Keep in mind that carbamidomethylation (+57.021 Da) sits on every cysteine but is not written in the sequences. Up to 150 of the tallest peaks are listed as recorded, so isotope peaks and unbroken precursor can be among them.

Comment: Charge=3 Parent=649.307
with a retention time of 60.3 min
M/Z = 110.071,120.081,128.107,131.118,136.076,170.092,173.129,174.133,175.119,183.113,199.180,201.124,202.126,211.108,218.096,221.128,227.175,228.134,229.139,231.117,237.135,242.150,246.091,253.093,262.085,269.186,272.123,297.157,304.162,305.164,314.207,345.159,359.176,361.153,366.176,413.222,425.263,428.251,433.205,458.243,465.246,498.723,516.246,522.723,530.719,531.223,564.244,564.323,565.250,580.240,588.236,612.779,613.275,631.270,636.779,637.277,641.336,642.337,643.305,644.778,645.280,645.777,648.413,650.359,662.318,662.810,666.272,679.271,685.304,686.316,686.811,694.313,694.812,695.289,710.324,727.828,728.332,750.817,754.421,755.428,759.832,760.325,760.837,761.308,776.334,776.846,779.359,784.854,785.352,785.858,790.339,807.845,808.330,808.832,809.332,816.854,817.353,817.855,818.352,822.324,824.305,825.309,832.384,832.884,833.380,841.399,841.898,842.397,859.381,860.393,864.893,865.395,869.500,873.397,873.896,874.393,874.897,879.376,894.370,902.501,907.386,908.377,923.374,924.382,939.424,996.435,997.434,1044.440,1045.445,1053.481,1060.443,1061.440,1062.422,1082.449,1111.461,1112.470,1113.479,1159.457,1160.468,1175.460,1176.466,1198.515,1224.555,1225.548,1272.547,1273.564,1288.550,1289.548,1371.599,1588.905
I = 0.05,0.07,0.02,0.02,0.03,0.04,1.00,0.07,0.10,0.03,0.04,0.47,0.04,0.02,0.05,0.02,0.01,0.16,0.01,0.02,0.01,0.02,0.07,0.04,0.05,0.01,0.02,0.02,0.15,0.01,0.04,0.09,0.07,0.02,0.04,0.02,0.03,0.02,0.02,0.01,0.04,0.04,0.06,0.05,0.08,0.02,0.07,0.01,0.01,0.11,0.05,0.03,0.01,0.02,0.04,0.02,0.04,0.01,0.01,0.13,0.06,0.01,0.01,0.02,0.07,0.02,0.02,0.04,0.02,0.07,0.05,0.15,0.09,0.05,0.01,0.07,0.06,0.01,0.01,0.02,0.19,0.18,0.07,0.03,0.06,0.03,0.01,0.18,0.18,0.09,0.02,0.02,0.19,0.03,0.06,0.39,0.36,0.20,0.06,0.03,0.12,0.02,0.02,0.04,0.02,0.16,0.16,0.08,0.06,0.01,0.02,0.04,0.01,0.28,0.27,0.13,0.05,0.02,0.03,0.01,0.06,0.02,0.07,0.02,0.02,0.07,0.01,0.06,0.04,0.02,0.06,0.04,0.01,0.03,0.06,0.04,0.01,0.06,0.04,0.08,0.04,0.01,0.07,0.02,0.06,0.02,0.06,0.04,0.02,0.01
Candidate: SLINMVLDHVEDM[Oxidation]EER, very likely, 95%; SLINM[Oxidation]VLDHVEDMEER, long shot, 5%
Formula: C80H132N22O30S2
Bonds covered: 13 of 15
From protein: DNA excision repair protein ERCC-6-like (ERCC6L, Q2NKX8)
Organism: Homo sapiens
Precursor neutral mass: 1944.899 Da
Fragment assignments (first sequence): 110.071 [Imm-H], 173.129 [a2], 174.133 [a2+i], 175.119 [y1], 183.113 [b2-H2O], 199.180 [internal LI-CO], 201.124 [b2], 202.126 [b2+i], 218.096 [internal NM-CO], 227.175 [internal LI], 228.134 [internal IN], 229.139 [internal IN+i], 231.117 [internal MV], 237.135 [internal HV], 246.091 [internal NM], 253.093 [internal DH], 304.162 [y2], 305.164 [y2+i], 314.207 [b3], 345.159 [internal NMV], 359.176 [internal INM], 366.176 [internal LDH], 428.251 [b4], 433.205 [y3], 458.243 [internal INMV], 465.246 [internal VLDH], 498.723 [y8-CH4SO^2], 530.719 [y8^2], 531.223 [y8^2+i], 580.240 [y4], 588.236 [y9^2], 612.779 [y10-CH4SO^2], 631.270 [y5-CH4SO], 641.336 [b6-NH3], 642.337 [b6-NH3+i], 643.305 [precursor-H2O^3], 644.778 [y10^2], 645.280 [y10^2+i], 645.777 [y10^2+2i], 685.304 [y11-H2O^2], 694.313 [y11^2], 694.812 [y11^2+i], 754.421 [b7-NH3], 759.832 [y12^2], 784.854 [y13-CH4SO^2], 785.352 [y13-CH4SO^2+i], 785.858 [y13-CH4SO^2+2i], 807.845 [y13-H2O^2], 816.854 [y13^2], 817.353 [y13^2+i], 817.855 [y13^2+2i], 818.352 [y13^2+3i], 824.305 [y6], 825.309 [y6+i], 841.399 [y14-CH4SO^2], 841.898 [y14-CH4SO^2+i], 842.397 [y14-CH4SO^2+2i], 859.381 [y7-CH4SO], 873.397 [y14^2], 873.896 [y14^2+i], 874.393 [y14^2+2i], 874.897 [y14^2+3i], 923.374 [y7], 924.382 [y7+i], 996.435 [y8-CH4SO], 997.434 [y8-CH4SO+i], 1060.443 [y8], 1061.440 [y8+i], 1111.461 [y9-CH4SO], 1112.470 [y9-CH4SO+i], 1113.479 [y9-CH4SO+2i], 1175.460 [y9], 1176.466 [y9+i], 1224.555 [y10-CH4SO], 1225.548 [y10-CH4SO+i], 1288.550 [y10], 1289.548 [y10+i]

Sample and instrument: Biological source: Homo sapiens. The enzyme used for digestion was trypsin. Fragmentation mode: HCD.